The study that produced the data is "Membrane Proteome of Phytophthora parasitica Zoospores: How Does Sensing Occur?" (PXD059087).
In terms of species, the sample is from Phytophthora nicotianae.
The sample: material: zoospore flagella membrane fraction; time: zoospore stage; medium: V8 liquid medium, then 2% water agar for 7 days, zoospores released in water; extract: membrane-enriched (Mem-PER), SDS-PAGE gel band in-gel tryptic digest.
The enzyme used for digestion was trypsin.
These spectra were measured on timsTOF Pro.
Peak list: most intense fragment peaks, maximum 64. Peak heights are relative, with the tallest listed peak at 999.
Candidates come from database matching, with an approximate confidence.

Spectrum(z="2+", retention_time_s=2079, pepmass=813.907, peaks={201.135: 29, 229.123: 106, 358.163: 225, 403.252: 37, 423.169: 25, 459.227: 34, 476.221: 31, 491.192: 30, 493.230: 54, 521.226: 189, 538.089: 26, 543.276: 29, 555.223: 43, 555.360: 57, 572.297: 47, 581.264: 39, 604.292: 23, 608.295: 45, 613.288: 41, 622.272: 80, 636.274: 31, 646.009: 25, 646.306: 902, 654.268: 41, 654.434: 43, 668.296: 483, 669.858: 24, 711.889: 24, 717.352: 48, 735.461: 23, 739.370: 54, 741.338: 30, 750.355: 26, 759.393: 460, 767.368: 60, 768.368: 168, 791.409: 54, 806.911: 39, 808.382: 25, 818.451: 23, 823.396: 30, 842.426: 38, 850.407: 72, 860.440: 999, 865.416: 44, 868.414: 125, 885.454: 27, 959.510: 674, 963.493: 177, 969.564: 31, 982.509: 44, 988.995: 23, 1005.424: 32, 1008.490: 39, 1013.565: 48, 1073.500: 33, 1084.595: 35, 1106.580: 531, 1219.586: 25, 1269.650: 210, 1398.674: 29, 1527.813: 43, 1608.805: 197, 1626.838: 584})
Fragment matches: 646.306 y6, 759.393 y7, 860.440 y8, 959.510 y9, 1106.580 y10, 1269.650 y11, 358.163 b3, 521.226 b4, 668.296 b5, 767.368 b6, 868.414 b7, 842.426 y8-H2O, 850.407 b7-H2O, 963.493 b8-H2O, 493.230 a4, 739.370 a6
Best match: DLEYFVTLPSGEEK
Est. probability: 0.99
Calculated mass: 1625.7825 Da | Matched intensity: 67% | Bonds covered: 6 of 13 | Order not shown by the fragments: D1-E3, P9-K14